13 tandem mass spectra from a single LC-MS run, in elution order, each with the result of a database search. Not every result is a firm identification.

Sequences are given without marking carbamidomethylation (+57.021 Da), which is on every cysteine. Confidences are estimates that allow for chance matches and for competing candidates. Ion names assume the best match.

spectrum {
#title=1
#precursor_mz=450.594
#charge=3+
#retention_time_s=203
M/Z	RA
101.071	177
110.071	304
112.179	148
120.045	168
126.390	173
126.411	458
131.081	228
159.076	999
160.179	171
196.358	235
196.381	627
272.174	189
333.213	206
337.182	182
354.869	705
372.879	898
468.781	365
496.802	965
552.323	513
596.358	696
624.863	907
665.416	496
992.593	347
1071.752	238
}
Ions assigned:
* 272.174 = y2+
* 665.416 = y5+
* 333.213 = y5++
* 992.593 = y8+
* 496.802 = y8++
* 596.358 = y10++
* 624.863 = y11++
* 159.076 = b2+
* 552.323 = y9-NH3++
* 131.081 = a2+
* 101.071 = imm. Q
* 110.071 = imm. H
Leading candidate: TGAQDLVHKKPR (confidence 90%)
Bond coverage: 5 of 11; Organism: Sordaria macrospora

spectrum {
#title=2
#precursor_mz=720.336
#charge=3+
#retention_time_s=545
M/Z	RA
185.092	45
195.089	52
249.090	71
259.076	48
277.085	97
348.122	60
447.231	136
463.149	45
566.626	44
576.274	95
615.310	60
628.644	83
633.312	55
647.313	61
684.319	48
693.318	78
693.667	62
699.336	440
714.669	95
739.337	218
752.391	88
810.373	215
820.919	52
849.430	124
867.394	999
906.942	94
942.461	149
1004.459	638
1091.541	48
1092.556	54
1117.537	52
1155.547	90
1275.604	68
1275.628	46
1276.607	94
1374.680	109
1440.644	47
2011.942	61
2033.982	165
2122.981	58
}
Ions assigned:
* 447.231 = y4+
* 576.274 = y5+
* 739.337 = y6+
* 810.373 = y7+
* 867.394 = y8+
* 1004.459 = y9+
* 1117.537 = y10+
* 1275.604 = y12+
* 1374.680 = y13+
* 2011.942 = y19+
* 277.085 = b2+
* 348.122 = b3+
* 463.149 = b4+
* 1155.547 = b11+
* 259.076 = b2-H2O+
* 1091.541 = b11-CH4SO+
* 249.090 = a2+
* 195.089 = int(GH)
* 1276.607 = y12+ M+1
Leading candidate: M[Oxidation]EADGHKVSALHGAYEGQSR (confidence 99%)
Bond coverage: 13 of 19; Organism: Sordaria macrospora

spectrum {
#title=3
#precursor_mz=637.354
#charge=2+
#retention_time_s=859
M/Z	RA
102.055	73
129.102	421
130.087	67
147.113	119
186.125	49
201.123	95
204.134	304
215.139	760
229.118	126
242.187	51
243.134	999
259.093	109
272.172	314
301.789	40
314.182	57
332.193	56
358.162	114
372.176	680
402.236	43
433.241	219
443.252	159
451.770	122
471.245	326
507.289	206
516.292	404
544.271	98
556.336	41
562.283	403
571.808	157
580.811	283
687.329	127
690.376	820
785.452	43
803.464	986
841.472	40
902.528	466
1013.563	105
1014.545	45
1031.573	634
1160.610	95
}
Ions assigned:
* 147.113 = y1+
* 204.134 = y2+
* 332.193 = y3+
* 433.241 = y4+
* 562.283 = y5+
* 690.376 = y6+
* 803.464 = y7+
* 402.236 = y7++
* 902.528 = y8+
* 451.770 = y8++
* 1031.573 = y9+
* 516.292 = y9++
* 1160.610 = y10+
* 580.811 = y10++
* 243.134 = b2+
* 372.176 = b3+
* 471.245 = b4+
* 841.472 = b7+
* 129.102 = y1-H2O+
* 130.087 = y1-NH3+
* 186.125 = y2-H2O+
* 314.182 = y3-H2O+
* 544.271 = y5-H2O+
* 785.452 = y7-H2O+
* 443.252 = y8-NH3++
* 1013.563 = y9-H2O+
* 1014.545 = y9-NH3+
* 507.289 = y9-H2O++
* 571.808 = y10-H2O++
* 215.139 = a2+
* 201.123 = int(EV-CO)
* 229.118 = int(EV)
* 242.187 = int(IK)
* 259.093 = int(EE)
* 358.162 = int(EEV)
* 102.055 = imm. E
Leading candidate: LEEVIKETQGK (confidence 99%)
Bond coverage: 10 of 10; Organism: Sordaria macrospora

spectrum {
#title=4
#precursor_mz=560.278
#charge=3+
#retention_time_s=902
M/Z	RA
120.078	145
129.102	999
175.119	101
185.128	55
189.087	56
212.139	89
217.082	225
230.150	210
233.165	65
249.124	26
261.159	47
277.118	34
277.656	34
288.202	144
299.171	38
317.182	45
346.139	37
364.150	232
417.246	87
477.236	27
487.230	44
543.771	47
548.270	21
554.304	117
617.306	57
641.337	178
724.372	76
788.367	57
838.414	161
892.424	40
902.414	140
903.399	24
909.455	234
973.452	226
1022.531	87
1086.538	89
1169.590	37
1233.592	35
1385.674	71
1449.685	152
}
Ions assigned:
* 175.119 = y1+
* 288.202 = y2+
* 417.246 = y3+
* 554.304 = y4+
* 277.656 = y4++
* 641.337 = y5+
* 788.367 = y6+
* 902.414 = y7+
* 973.452 = y8+
* 487.230 = y8++
* 1086.538 = y9+
* 543.771 = y9++
* 617.306 = y10++
* 1449.685 = y12+
* 230.150 = b2+
* 317.182 = b3+
* 724.372 = y6-CH4SO+
* 838.414 = y7-CH4SO+
* 909.455 = y8-CH4SO+
* 1022.531 = y9-CH4SO+
* 1385.674 = y12-CH4SO+
* 212.139 = b2-H2O+
* 299.171 = b3-H2O+
* 185.128 = int(LA)
* 189.087 = int(SE-CO)
* 217.082 = int(SE)
* 233.165 = int(FL-CO)
* 249.124 = int(EF-CO)
* 261.159 = int(FL)
* 277.118 = int(EF)
* 346.139 = int(SEF-H2O)
* 364.150 = int(SEF)
* 477.236 = int(SEFL)
Leading candidate: TKSEFLANM[Oxidation]SHEIR (confidence 99%)
Bond coverage: 12 of 13; Organism: Sordaria macrospora

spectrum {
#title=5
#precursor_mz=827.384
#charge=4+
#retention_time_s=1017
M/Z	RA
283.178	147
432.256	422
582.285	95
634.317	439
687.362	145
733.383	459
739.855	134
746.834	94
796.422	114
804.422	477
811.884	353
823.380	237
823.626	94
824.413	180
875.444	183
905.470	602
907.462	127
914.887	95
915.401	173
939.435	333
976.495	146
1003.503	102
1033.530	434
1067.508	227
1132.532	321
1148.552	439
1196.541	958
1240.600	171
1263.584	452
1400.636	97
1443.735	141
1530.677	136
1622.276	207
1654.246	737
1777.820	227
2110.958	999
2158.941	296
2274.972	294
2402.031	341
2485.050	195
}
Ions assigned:
* 432.256 = y4+
* 634.317 = y6+
* 733.383 = y7+
* 804.422 = y8+
* 905.470 = y9+
* 976.495 = y10+
* 1033.530 = y11+
* 1148.552 = y12+
* 1263.584 = y13+
* 1400.636 = y14+
* 914.887 = y18++
* 2110.958 = y21+
* 687.362 = b7+
* 824.413 = b8+
* 939.435 = b9+
* 1067.508 = b10+
* 1196.541 = b11+
* 739.855 = b14++
* 1777.820 = b17+
* 2158.941 = b20+
* 2402.031 = b23+
* 875.444 = b9-CH4SO+
* 1003.503 = b10-CH4SO+
* 823.380 = b16-NH3++
* 2485.050 = b24-H2O+
* 796.422 = a8+
* 283.178 = int(PGK)
* 582.285 = int(PGKPSD)
Leading candidate: RVGGGM[Oxidation]LHDQEPGKPSDEHDDGATAVSDSAVR (confidence 99%)
Bond coverage: 17 of 31; Organism: Sordaria macrospora

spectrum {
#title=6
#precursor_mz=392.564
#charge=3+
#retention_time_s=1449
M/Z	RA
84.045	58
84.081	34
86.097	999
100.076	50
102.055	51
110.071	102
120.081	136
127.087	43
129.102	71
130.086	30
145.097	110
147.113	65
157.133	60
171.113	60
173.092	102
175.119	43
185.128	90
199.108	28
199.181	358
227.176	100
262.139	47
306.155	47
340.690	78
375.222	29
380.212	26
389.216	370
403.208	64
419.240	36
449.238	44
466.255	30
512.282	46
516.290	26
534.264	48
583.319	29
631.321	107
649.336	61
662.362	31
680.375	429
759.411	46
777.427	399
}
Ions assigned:
* 147.113 = y1+
* 262.139 = y2+
* 375.222 = y3+
* 512.282 = y4+
* 583.319 = y5+
* 680.375 = y6+
* 340.690 = y6++
* 777.427 = y7+
* 389.216 = y7++
* 227.176 = b2+
* 129.102 = y1-H2O+
* 130.086 = y1-NH3+
* 662.362 = y6-H2O+
* 759.411 = y7-H2O+
* 380.212 = y7-H2O++
* 466.255 = y9-H2O++
* 199.181 = a2+
* 145.097 = int(AT-CO)
* 157.133 = int(LA-CO)
* 171.113 = int(TP-CO)
* 173.092 = int(AT)
* 185.128 = int(LA)
* 199.108 = int(TP)
* 306.155 = int(PAH)
* 403.208 = int(PPAH)
* 419.240 = int(PAHI)
* 516.290 = int(PPAHI)
* 534.264 = int(PAHID)
* 631.321 = int(PPAHID)
* 84.081 = imm. K-NH3
* 86.097 = imm. L/I
* 110.071 = imm. H
Leading candidate: ILATPPAHIDK (confidence 99%)
Bond coverage: 8 of 10

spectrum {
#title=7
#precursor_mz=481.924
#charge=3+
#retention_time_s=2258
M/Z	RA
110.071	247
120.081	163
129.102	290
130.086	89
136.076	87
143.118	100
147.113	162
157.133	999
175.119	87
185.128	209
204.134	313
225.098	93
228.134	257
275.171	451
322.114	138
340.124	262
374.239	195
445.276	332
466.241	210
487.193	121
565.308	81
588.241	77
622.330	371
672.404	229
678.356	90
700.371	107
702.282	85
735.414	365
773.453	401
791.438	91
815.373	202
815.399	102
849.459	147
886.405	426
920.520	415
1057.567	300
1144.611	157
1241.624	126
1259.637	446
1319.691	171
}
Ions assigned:
* 147.113 = y1+
* 204.134 = y2+
* 275.171 = y3+
* 374.239 = y4+
* 445.276 = y5+
* 672.404 = y8+
* 773.453 = y9+
* 920.520 = y10+
* 1144.611 = y12+
* 1259.637 = y13+
* 185.128 = b2+
* 886.405 = b9+
* 129.102 = y1-H2O+
* 130.086 = y1-NH3+
* 1241.624 = y13-H2O+
* 678.356 = y14-NH3++
* 157.133 = a2+
* 225.098 = int(SH)
* 322.114 = int(DSH-H2O)
* 340.124 = int(DSH)
* 487.193 = int(DSHF)
* 110.071 = imm. H
* 120.081 = imm. F
Leading candidate: ALDSHFTGGIAVAGK (confidence 99%)
Bond coverage: 11 of 14; Organism: Sordaria macrospora
Likely interfering peptide: INLGVGAYR (2+, m/z 481.77): y1+ 175.119, b2+ 228.134, y4+ 466.241, y5+ 565.308, y6+ 622.330, y7+ 735.414, y8+ 849.459

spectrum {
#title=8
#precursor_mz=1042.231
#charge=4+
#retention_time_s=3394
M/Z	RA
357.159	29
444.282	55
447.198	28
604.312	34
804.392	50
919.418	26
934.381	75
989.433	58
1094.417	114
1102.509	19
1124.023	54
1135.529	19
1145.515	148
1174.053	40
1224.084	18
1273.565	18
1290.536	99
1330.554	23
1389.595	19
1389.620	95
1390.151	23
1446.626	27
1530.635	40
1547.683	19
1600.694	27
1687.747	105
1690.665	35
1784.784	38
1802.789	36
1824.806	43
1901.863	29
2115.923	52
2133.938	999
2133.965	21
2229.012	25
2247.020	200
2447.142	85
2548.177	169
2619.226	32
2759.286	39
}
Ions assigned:
* 444.282 = y4+
* 604.312 = y5+
* 804.392 = y7+
* 919.418 = y8+
* 1145.515 = y10+
* 1273.565 = y12+
* 1687.747 = y16+
* 1824.806 = y17+
* 2133.938 = y20+
* 2247.020 = y21+
* 1124.023 = y21++
* 2447.142 = y23+
* 1224.084 = y23++
* 2548.177 = y24+
* 2619.226 = y25+
* 934.381 = b8+
* 1094.417 = b9+
* 1290.536 = b11+
* 1389.595 = b12+
* 1446.626 = b13+
* 1547.683 = b14+
* 2115.923 = y20-H2O+
* 2229.012 = y21-H2O+
* 2759.286 = y27-H2O+
* 1530.635 = b14-NH3+
* 1600.694 = b15-H2O+
* 1802.789 = b17-H2O+
* 1901.863 = b18-H2O+
* 357.159 = int(VCP)
* 447.198 = int(PPDH)
Leading candidate: SKEMDDEVCPVVGTATTVLPPDHPSTEGAPEDAECPVTK (confidence 90%)
Bond coverage: 18 of 38; Organism: Sordaria macrospora

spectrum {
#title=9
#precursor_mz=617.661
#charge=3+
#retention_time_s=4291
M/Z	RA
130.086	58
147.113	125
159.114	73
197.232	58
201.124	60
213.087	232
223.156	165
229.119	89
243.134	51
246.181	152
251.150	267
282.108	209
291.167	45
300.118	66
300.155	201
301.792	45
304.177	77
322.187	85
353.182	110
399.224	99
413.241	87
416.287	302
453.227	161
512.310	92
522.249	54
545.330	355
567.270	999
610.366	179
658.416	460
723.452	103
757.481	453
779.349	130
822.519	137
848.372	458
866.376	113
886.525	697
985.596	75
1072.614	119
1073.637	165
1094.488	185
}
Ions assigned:
* 147.113 = y1+
* 246.181 = y2+
* 416.287 = y4+
* 545.330 = y5+
* 658.416 = y6+
* 757.481 = y7+
* 886.525 = y8+
* 985.596 = y9+
* 1072.614 = y10+
* 251.150 = b2+
* 322.187 = b3+
* 453.227 = b4+
* 567.270 = b5+
* 779.349 = b7+
* 866.376 = b8+
* 1094.488 = b10+
* 130.086 = y1-NH3+
* 304.177 = b3-H2O+
* 848.372 = b8-H2O+
* 223.156 = a2+
* 201.124 = int(VE-CO)
* 213.087 = int(PD)
* 229.119 = int(VE)
* 243.134 = int(LE)
* 282.108 = int(PDS-H2O)
* 300.118 = int(PDS)
* 300.155 = int(LEG)
* 399.224 = int(VLEG)
* 413.241 = int(LEGL)
Leading candidate: HIAMNPDSVEVLEGLVK (confidence 99%)
Bond coverage: 13 of 16; Organism: Sordaria macrospora

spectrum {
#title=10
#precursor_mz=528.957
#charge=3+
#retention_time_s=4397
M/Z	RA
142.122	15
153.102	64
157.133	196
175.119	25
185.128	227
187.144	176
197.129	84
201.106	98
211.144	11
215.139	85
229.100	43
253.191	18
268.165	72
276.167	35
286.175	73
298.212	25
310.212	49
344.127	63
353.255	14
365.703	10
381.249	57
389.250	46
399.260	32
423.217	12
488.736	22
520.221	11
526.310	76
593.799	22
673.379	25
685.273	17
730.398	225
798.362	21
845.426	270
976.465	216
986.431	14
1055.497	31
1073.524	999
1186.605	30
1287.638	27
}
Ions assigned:
* 175.119 = y1+
* 276.167 = y2+
* 389.250 = y3+
* 526.310 = y4+
* 673.379 = y5+
* 730.398 = y6+
* 365.703 = y6++
* 845.426 = y7+
* 423.217 = y7++
* 976.465 = y8+
* 488.736 = y8++
* 1073.524 = y9+
* 1186.605 = y10+
* 593.799 = y10++
* 1287.638 = y11+
* 185.128 = b2+
* 298.212 = b3+
* 399.260 = b4+
* 381.249 = b4-H2O+
* 157.133 = a2+
* 187.144 = int(IT-CO)
* 197.129 = int(IT-H2O)
* 201.106 = int(PM-CO)
* 211.144 = int(LP)
* 215.139 = int(IT)
* 229.100 = int(PM)
* 268.165 = int(AIT-H2O)
* 286.175 = int(AIT)
* 344.127 = int(PMD)
* 685.273 = int(PMDGFH)
Leading candidate: IAITLPMDGFHLTR (confidence 99%)
Bond coverage: 12 of 13; Organism: Sordaria macrospora

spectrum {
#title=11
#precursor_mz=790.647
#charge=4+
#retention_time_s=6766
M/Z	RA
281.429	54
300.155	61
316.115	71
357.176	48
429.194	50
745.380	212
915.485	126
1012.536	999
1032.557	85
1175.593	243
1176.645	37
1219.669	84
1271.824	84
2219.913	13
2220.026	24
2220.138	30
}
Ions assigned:
* 745.380 = y7+
* 915.485 = y9+
* 1012.536 = y10+
* 1175.593 = y11+
* 357.176 = b3+
* 300.155 = int(LDA)
* 429.194 = int(LDAE)
Leading candidate: NLETNTDNDVLTILDAEIYPGLAEEGLAR (confidence 60%) or another sequence or form (confidence 40%)

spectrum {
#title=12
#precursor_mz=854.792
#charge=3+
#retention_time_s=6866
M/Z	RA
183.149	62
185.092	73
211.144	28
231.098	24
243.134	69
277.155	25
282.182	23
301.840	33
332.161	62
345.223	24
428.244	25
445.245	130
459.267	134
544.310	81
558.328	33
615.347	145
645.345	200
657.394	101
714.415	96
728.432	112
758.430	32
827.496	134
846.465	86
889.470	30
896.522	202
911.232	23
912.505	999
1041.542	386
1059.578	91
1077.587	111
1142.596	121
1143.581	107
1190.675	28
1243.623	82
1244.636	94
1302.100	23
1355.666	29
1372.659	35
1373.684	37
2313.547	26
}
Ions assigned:
* 345.223 = y3+
* 459.267 = y4+
* 645.345 = y5+
* 758.430 = y6+
* 428.244 = y7++
* 912.505 = y8+
* 1041.542 = y9+
* 1142.596 = y10+
* 1243.623 = y11+
* 1059.578 = y19++
* 211.144 = b2+
* 282.182 = b3+
* 445.245 = b4+
* 558.328 = b5+
* 657.394 = b6+
* 728.432 = b7+
* 827.496 = b8+
* 1077.587 = b10+
* 1190.675 = b11+
* 1355.666 = y12-NH3+
* 896.522 = b9-H2O+
* 183.149 = a2+
* 231.098 = int(ET)
* 243.134 = int(LE)
* 277.155 = int(YL)
* 332.161 = int(PAY)
* 544.310 = int(PAYLV)
* 615.347 = int(PAYLVA)
* 1244.636 = y11+ M+1
Leading candidate: LPAYLVAVSYLETTEGPLWNAVR (confidence 99%)
Bond coverage: 18 of 22; Organism: Sordaria macrospora

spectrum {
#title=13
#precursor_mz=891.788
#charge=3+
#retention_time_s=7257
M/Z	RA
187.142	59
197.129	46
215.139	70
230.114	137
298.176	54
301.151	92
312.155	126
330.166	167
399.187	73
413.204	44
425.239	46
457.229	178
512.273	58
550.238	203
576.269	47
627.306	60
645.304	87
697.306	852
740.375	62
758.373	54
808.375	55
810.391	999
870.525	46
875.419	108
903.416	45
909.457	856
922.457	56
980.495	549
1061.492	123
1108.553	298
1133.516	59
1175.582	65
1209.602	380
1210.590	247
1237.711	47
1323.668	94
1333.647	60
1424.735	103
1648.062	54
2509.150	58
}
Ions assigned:
* 550.238 = y4+
* 697.306 = y5+
* 810.391 = y6+
* 909.457 = y7+
* 980.495 = y8+
* 1108.553 = y9+
* 1209.602 = y10+
* 330.166 = b3+
* 645.304 = b6+
* 312.155 = b3-H2O+
* 425.239 = b4-H2O+
* 512.273 = b5-H2O+
* 740.375 = b7-H2O+
* 1333.647 = b12-H2O+
* 187.142 = int(TL-CO)
* 197.129 = int(TL-H2O)
* 215.139 = int(TL)
* 230.114 = int(TQ)
* 301.151 = int(TQA)
Leading candidate: LDTLSDLYETVTITQAVIFCNTR (confidence 90%)
Bond coverage: 9 of 22; Organism: Sordaria macrospora

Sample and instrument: The sample originates from Sordaria macrospora. Recorded for this sample: strain: R19027 (wild type); genotype: wild type; genome: PRJNA391581; material: mycelium; time: 7 days; medium: BMM liquid medium; method: trypsin digestion, pH 8. Protease for the digest: trypsin.